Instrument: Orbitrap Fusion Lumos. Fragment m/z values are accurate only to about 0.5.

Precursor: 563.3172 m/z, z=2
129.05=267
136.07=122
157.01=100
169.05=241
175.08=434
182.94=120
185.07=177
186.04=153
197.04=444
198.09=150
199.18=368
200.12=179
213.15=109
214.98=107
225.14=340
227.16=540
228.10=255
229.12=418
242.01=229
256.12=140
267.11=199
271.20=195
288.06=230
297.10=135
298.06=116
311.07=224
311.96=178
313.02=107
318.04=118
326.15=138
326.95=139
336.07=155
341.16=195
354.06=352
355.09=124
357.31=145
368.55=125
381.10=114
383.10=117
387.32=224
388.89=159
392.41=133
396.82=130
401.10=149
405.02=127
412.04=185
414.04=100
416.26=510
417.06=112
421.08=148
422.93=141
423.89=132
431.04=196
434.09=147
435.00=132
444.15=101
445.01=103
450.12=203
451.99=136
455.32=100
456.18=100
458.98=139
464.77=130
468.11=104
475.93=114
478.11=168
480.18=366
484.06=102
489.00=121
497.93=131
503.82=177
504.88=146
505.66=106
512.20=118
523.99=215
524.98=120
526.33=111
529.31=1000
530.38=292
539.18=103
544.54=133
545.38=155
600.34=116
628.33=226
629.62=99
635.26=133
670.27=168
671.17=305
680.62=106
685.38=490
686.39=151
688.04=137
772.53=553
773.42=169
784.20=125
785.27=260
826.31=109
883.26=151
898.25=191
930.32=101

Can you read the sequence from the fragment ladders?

Precursor m/z = 563.3172, charge = 2+, neutral mass = 1124.620 Da.

y series from the C-terminal end, starting value H2O + H+ (19.018):
y1 175.08: +156.06 = R
y3 416.26: +241.18 = a gap that fits K/Q + L/I (order open)
y4 529.31: +113.05 = L/I
y5 628.33: +99.02 = V
y6 685.38: +57.05 = G
y7 772.53: +87.15 = S
From the final y ion to the full peptide (MH+): 353.10 = a gap that this step does not resolve

b series (read from the N-terminus; start 1.007, a proton):
b2 225.14: +224.13 = a gap that fits H + S (order open)
b3 354.06: +128.92 = E

Reading, N- to C-terminus: (224.13 Da)ESGVL(241.18 Da)R (unresolved stretches are given as masses). Leu and Ile weigh the same, so both are written L.

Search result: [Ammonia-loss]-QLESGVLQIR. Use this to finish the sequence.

[Ammonia-loss]-QL weighs 224.116, for the gap of 224.13.
QI weighs 241.143, for the gap of 241.18.
Peptide mass: 1124.619 Da (calculated).

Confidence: 99%
Annotated peaks: y1 175.08, a2 197.04, b2 225.14, a3 326.15, b3-H2O 336.07, b3 354.06, y3 416.26, b5-H2O 480.18, y4 529.31, y4 iso1 530.38, y5 628.33, y6 685.38, y6 iso1 686.39, y7 772.53, y7 iso1 773.42